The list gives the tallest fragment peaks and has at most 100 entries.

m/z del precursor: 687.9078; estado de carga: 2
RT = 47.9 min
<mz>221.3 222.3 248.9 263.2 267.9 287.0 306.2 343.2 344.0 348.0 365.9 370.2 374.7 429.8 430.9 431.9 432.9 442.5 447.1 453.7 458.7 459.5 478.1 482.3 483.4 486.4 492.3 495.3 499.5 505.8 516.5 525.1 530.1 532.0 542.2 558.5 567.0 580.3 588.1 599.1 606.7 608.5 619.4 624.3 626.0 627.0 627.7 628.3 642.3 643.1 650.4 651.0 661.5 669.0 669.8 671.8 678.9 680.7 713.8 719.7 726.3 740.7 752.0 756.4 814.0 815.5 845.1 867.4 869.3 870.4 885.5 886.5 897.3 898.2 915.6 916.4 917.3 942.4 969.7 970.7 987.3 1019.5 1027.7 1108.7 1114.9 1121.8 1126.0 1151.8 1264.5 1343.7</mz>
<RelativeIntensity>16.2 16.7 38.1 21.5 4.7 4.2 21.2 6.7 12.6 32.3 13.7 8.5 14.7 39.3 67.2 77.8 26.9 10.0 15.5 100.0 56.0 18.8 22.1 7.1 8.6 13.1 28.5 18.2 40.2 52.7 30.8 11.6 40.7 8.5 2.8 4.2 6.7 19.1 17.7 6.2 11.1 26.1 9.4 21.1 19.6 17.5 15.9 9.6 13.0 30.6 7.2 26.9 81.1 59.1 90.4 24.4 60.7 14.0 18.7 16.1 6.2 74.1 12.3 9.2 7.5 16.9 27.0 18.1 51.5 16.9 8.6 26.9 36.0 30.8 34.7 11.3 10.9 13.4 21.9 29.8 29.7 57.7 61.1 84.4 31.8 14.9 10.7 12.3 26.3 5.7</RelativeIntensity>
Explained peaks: 530.1 -> y6; 643.1 -> y7 +L; 756.4 -> y8 +L; 869.3 -> y9 +L; 1027.7 -> y11 +GT; 248.9 -> b2 +TM(ox); 348.0 -> b3 +V; 619.4 -> b6 +GTL; 916.4 -> b9 +LLA; 987.3 -> b10 +A; 478.1 -> a5; 678.9 -> precursor-H2O++; 870.4 -> y9 isotope
Best hit: TM(ox)VGTLLLAAAGLK (99%)
Modifications: oxidation on M2 | Calculated monoisotopic mass: 1373.7952 Da | Precursor mass error: +4.2 ppm | Matched intensity: 18% | Backbone bonds with an ion: 8 of 13 | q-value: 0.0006 | Precursor neutral mass: 1373.801 Da

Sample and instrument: Species sampled: Trichococcus patagoniensis. Conditions of this sample: strain: DSM 18806T; material: cells; treatment: growth at 0 °C; extract: French press lysate, in-gel tryptic digest; fraction: gel slice c. Peptides were produced with trypsin as the protease. Fragmentation by CID; spectra measured on LTQ Orbitrap. Low-resolution MS/MS; allow 0.5 m/z on fragment masses.